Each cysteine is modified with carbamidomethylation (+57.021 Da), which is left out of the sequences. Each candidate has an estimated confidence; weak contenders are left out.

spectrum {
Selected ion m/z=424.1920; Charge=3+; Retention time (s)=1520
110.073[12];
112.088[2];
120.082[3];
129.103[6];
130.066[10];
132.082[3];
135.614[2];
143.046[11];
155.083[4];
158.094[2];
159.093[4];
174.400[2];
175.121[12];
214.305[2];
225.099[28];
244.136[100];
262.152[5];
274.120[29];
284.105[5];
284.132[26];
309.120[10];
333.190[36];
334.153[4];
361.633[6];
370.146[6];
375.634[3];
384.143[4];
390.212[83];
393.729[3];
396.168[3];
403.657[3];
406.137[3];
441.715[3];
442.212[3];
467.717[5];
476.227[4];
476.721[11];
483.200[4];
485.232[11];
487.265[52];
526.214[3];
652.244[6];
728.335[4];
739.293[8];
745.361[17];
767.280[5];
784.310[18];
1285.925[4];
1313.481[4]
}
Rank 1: DWSHSGNPGASR
Probability: 99%
Modifications: none; Error: +4.3 ppm; Matched intensity: 78%; Protein match: Non-structural maintenance of chromosomes element 3 homolog (NSMCE3, Q96MG7); Location: 20-31; Order not fixed by the main ion series: D1-W2, S5-N7
Identified fragments: 110.073 = H immonium; 112.088 = R-NH3 immonium; 155.083 = internal PG; 158.094 = y1-NH3; 159.093 = W immonium; 175.121 = y1; 225.099 = internal SH; 244.136 = y5^2; 262.152 = y2; 274.120 = a2; 284.105 = b2-H2O; 333.190 = y3; 384.143 = b7-NH3^2; 390.212 = y4; 396.168 = internal HSGN; 441.715 = y9^2; 476.227 = y10-H2O^2; 476.721 = y10-NH3^2; 485.232 = y10^2; 487.265 = y5; 652.244 = b6-H2O; 728.335 = y8-NH3; 745.361 = y8; 767.280 = b7-NH3; 784.310 = b7

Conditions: Taxon: Homo sapiens. The digesting enzyme was trypsin. The technique used to fragment the peptides was HCD.